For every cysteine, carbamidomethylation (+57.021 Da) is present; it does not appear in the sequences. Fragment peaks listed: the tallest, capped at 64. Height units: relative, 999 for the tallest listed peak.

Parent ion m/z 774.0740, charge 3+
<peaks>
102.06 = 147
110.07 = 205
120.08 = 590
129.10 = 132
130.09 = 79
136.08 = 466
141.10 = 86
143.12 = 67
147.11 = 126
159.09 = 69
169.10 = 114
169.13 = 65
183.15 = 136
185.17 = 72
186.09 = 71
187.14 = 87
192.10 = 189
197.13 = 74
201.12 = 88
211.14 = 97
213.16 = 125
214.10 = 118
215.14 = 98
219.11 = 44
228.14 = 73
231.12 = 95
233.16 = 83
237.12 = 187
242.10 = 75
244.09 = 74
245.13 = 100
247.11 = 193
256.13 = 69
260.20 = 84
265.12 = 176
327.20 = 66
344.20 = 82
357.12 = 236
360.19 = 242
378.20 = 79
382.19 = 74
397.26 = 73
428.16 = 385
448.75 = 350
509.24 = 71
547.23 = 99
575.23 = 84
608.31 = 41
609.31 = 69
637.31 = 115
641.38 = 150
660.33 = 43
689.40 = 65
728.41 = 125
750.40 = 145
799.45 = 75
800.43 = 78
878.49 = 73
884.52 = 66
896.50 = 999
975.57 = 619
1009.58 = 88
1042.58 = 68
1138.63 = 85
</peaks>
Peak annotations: y1 +K = 147.11; y2 +I = 260.20; y3 +H = 397.26; y5 +PF = 641.38; y6 +S = 728.41; y7 +A = 799.45; y8 +P = 896.50; y8 2+ = 448.75; y9 +I = 1009.58; y10 +E = 1138.63; b2 +YT = 265.12; b3 +I = 378.20; b4 +M = 509.24; b5 +V = 608.31; y1-H2O = 129.10; y1-NH3 = 130.09; y8-H2O = 878.49; b2-H2O = 247.11; b3-H2O = 360.19; a2 = 237.12; int(PA-CO) = 141.10; int(PA) = 169.10; int(IP-CO) = 183.15; int(VL-CO) = 185.17; int(TI-CO) = 187.14; int(TI-H2O) = 197.13; int(IP) = 211.14; int(VL) = 213.16; int(TI) = 215.14; int(FA) = 219.11; int(MV) = 231.12; int(N[Deamidated]Q) = 244.09; int(IM) = 245.13; int(PAS) = 256.13; int(IMV) = 344.20; int(PFH) = 382.19; int(PASPFH) = 637.31; Imm-E = 102.06; Imm-H = 110.07; Imm-F = 120.08; Imm-Y = 136.08
Candidate sequences: {"YTIMVLFAN[Deamidated]QEIPASPFHIK": 0.60, "YTIMVLFANQ[Deamidated]EIPASPFHIK": 0.35}
Same sequence; the site is what is uncertain.
From protein: Filamin-C (FLNC, Q14315)
Residues: 841-860
Observed mass: 2319.200 Da

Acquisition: Sample: Homo sapiens. Sample conditions: material: cells; extract: HLA class I bound peptides (immunoprecipitation); fraction: SCX fraction 3. Fragmentation mode: HCD.